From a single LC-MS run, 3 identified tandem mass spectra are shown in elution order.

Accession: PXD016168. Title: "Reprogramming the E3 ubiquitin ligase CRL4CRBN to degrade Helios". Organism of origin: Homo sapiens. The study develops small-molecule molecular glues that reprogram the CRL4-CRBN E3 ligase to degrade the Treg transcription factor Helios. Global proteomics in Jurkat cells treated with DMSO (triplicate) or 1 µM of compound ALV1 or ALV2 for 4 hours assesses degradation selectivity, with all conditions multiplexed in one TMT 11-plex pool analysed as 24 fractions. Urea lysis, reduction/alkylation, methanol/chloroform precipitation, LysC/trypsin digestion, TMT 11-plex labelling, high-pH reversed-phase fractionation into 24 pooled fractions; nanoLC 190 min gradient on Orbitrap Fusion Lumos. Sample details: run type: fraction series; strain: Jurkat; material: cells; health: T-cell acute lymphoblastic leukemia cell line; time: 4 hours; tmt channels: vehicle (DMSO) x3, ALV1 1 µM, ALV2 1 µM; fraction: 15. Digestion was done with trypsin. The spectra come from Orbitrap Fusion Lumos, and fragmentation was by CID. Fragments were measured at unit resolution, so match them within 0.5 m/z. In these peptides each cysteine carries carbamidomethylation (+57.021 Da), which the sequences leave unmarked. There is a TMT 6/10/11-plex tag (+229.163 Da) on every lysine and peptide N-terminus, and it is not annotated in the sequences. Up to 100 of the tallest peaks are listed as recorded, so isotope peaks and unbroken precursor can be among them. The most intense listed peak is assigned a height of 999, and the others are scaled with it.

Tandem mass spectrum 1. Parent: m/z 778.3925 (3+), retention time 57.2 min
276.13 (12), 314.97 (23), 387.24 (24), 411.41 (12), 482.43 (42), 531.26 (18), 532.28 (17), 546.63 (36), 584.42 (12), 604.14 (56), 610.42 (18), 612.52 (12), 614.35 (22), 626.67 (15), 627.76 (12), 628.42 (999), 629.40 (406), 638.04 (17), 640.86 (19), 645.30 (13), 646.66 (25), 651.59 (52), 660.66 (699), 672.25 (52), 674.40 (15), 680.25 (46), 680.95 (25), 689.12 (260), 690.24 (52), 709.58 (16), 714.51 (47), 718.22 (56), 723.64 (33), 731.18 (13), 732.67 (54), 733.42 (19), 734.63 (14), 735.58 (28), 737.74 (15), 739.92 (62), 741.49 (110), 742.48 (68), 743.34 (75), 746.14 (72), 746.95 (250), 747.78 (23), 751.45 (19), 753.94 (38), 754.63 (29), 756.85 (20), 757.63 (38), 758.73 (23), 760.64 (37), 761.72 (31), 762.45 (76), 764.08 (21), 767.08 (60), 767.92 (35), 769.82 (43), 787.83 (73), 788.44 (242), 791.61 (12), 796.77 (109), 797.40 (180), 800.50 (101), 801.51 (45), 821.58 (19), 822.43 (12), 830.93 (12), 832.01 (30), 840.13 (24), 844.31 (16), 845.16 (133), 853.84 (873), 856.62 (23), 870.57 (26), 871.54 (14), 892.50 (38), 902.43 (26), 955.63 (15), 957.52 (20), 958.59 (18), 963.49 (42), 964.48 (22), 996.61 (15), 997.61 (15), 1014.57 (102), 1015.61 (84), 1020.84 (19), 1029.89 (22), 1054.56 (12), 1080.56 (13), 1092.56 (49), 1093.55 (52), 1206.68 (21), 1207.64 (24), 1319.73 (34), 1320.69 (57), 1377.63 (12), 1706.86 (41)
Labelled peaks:
m/z 314.97: y6^2
m/z 628.42: y6
m/z 629.40: y6 iso1
m/z 660.66: b10^2
m/z 689.12: b11^2
m/z 732.67: b12^2
m/z 741.49: y7
m/z 742.48: y7 iso1
m/z 756.85: y15^2
m/z 796.77: b13^2
m/z 853.84: b14^2
m/z 870.57: y8
m/z 871.54: y8 iso1
m/z 892.50: b6
m/z 963.49: b7
m/z 964.48: b7 iso1
m/z 1014.57: y10
m/z 1092.56: b8
m/z 1206.68: b9
m/z 1319.73: b10
Putative IDs:
* QTSQM[Oxidation]AAENIGSELPPSATR (confidence 99%)
Monoisotopic mass: 2332.1532 Da
Explained intensity: 56%
Bonds covered: 10 of 19
Species: Homo sapiens
Observed mass: 2332.156 Da

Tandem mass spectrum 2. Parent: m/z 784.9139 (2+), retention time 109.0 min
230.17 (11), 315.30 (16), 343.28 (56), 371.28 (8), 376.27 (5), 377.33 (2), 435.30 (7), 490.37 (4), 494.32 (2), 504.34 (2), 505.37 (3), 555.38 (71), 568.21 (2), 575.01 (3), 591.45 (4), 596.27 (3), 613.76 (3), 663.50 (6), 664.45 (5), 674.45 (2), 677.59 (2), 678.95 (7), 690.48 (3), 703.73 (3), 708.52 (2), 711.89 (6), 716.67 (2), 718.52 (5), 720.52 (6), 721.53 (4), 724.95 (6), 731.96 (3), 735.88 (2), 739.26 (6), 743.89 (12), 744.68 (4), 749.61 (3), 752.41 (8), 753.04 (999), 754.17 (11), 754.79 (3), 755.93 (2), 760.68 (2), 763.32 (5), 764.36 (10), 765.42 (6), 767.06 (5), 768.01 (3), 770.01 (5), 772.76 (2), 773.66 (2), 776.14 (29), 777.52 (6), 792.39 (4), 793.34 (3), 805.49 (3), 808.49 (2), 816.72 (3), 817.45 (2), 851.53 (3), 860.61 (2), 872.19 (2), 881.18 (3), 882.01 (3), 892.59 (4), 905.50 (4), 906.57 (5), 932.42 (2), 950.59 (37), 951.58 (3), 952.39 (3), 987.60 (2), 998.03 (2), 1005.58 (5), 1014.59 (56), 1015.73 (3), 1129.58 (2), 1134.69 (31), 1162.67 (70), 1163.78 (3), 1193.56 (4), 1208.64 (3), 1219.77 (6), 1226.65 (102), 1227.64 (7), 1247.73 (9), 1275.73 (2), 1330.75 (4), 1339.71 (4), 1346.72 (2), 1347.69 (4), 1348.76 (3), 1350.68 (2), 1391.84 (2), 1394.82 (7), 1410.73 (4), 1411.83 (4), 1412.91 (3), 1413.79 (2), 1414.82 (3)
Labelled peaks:
m/z 343.28: b1
m/z 555.38: b3
m/z 776.14: precursor-H2O^2
m/z 1014.59: y8
m/z 1015.73: y8 iso1
m/z 1134.69: b8
m/z 1226.65: y10
m/z 1227.64: y10 iso1
Putative IDs:
* LPDYSSIEIM[Oxidation]R (confidence 90%)
Monoisotopic mass: 1567.8119 Da
Explained intensity: 19%
Bonds covered: 3 of 10
Species: Homo sapiens
Observed mass: 1567.813 Da

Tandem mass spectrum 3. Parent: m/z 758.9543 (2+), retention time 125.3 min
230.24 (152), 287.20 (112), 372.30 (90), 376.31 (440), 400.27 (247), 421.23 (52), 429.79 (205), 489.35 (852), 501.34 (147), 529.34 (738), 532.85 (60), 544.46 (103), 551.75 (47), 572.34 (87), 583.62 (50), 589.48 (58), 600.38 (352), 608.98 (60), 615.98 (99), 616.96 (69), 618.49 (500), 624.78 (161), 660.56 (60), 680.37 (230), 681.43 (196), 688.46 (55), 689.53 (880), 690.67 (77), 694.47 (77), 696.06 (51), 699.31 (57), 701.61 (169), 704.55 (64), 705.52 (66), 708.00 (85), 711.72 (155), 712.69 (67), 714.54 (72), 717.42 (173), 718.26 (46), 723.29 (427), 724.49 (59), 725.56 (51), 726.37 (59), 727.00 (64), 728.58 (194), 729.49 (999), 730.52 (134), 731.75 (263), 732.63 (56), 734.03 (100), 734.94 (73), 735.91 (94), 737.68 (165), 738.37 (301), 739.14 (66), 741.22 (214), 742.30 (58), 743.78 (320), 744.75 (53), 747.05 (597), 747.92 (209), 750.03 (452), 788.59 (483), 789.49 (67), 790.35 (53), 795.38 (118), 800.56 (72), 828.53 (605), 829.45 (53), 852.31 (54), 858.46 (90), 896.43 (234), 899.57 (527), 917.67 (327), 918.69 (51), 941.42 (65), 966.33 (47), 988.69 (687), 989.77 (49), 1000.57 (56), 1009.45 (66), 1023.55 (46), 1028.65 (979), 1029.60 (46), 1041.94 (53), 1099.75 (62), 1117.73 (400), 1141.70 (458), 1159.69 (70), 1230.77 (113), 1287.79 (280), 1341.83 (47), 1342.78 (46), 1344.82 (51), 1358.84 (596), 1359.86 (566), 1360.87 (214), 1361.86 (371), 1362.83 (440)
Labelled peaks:
m/z 287.20: b1
m/z 372.30: a2
m/z 376.31: y1
m/z 400.27: b2
m/z 489.35: y2
m/z 501.34: a3
m/z 529.34: b3
m/z 572.34: a4
m/z 600.38: b4
m/z 615.98: y9^2
m/z 618.49: y3
m/z 689.53: y4
m/z 690.67: y4 iso1
m/z 729.49: b5
m/z 730.52: b5 iso1
m/z 750.03: precursor-H2O^2
m/z 788.59: y5
m/z 789.49: y5 iso1
m/z 800.56: a6
m/z 828.53: b6
m/z 829.45: b6 iso1
m/z 899.57: b7
m/z 917.67: y6
m/z 918.69: y6 iso1
m/z 988.69: y7
m/z 989.77: y7 iso1
m/z 1028.65: b8
m/z 1029.60: b8 iso1
m/z 1099.75: y8-H2O
m/z 1117.73: y8
m/z 1141.70: b9
m/z 1230.77: y9
Putative IDs:
* GLEAEVAELK (confidence 99%)
Monoisotopic mass: 1515.8914 Da
Explained intensity: 54%
Bonds covered: 9 of 9
Species: Homo sapiens
Observed mass: 1515.894 Da